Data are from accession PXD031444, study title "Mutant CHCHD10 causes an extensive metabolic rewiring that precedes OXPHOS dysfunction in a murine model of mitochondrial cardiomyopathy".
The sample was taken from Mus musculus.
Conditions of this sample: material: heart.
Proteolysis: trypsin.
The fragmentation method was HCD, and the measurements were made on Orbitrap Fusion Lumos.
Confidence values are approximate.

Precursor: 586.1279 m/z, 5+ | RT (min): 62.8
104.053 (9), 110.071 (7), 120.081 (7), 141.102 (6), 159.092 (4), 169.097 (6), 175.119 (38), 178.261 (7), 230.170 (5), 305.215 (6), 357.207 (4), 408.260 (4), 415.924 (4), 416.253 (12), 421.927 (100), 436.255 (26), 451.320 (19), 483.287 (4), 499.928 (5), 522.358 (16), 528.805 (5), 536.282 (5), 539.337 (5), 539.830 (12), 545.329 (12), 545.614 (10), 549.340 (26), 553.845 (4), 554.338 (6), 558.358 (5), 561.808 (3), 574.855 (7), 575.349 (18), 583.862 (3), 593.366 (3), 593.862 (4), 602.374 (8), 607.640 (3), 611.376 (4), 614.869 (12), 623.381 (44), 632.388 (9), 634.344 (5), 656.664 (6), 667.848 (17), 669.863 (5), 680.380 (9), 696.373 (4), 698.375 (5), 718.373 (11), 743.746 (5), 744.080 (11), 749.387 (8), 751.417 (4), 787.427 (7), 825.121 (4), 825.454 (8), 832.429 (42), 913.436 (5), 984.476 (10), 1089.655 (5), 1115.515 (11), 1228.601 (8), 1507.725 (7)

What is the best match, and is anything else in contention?
* [+304.2071]-MIMATNRPDTLDPALLRPGRLDR - almost certain

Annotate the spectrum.
104.05 = imm M, 141.10 = internal PA-CO, 169.10 = internal PA, 175.12 = y1, 305.22 = tag ion, 357.21 = y6²⁺, 408.26 = a1, 421.93 = y11³⁺, 436.26 = b1, 483.29 = y8-NH3²⁺, 539.34 = y9-H2O²⁺, 539.83 = y9-NH3²⁺, 549.34 = b2, 561.81 = b7²⁺, 574.86 = y10-H2O²⁺, 575.35 = y10-NH3²⁺, 583.86 = y10²⁺, 623.38 = y11-H2O²⁺, 632.39 = y11²⁺, 667.85 = b9²⁺, 680.38 = b3, 696.37 = y6-NH3, 718.37 = b10²⁺, 751.42 = b4, 832.43 = b12²⁺

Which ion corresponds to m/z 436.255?
m/z 436.255 is b1: the first residue (M), charge 1+.